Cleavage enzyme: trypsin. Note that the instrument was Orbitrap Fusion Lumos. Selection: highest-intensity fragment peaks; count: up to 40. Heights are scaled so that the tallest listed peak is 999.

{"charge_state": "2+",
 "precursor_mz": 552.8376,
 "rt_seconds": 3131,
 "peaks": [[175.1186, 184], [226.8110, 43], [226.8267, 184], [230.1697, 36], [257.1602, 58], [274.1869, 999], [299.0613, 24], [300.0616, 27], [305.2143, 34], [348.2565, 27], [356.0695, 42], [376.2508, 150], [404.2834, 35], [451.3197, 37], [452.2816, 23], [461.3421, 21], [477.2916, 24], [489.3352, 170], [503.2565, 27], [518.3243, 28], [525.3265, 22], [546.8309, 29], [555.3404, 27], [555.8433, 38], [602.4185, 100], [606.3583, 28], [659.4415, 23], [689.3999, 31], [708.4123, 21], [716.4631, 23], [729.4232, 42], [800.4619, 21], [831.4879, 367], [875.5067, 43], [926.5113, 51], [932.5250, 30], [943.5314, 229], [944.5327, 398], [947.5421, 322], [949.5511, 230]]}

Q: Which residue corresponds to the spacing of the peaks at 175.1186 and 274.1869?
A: The difference is 99.0683, which corresponds to valine (V), residue mass 99.0684.

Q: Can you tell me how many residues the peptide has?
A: 8 residues in total.

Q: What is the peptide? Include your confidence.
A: (+304.21)-ALIGGDVR, secure, 99%

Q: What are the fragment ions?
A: 175.1186 [y1], 257.1602 [y2-NH3], 274.1869 [y2], 305.2143 [tag ion], 348.2565 [a1], 376.2508 [b1], 461.3421 [a2], 489.3352 [b2], 503.2565 [y5], 602.4185 [b3], 659.4415 [b4], 716.4631 [b5], 729.4232 [y7], 831.4879 [b6]

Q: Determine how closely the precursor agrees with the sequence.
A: Calculated m/z: 552.8385; error: -1.5 ppm.